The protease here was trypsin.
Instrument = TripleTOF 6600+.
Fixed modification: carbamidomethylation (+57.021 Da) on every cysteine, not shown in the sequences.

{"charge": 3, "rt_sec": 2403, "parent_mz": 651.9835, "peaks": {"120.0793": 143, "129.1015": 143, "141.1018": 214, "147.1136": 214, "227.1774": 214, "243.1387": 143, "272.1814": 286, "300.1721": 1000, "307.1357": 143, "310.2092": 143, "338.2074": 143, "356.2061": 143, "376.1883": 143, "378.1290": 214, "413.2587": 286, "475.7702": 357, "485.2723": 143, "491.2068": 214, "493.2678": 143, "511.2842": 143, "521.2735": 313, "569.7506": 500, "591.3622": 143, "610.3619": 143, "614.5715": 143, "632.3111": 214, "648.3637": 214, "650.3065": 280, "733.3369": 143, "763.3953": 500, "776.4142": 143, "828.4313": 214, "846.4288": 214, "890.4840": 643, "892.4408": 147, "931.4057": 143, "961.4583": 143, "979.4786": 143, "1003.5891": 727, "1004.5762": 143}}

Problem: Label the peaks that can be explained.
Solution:
147.1136	y1 +K
521.2735	y4 +TLC
650.3065	y5 +E
763.3953	y6 +I
892.4408	y7 +E
979.4786	y8 +S
243.1387	b2 +EI
733.3369	b6
846.4288	b7 +L
129.1015	y1-H2O
632.3111	y5-H2O
961.4583	y8-H2O
338.2074	b3-H2O
485.2723	b4-H2O
376.1883	int(IFD)
378.1290	int(FDD)
120.0793	immonium F

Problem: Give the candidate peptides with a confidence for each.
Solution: EIIFDDLESEIETLCK
Probability: 99%
Alternative assignments: none

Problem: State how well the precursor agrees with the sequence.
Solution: Since the calculated m/z is 651.9836, the error works out to -0.1 ppm.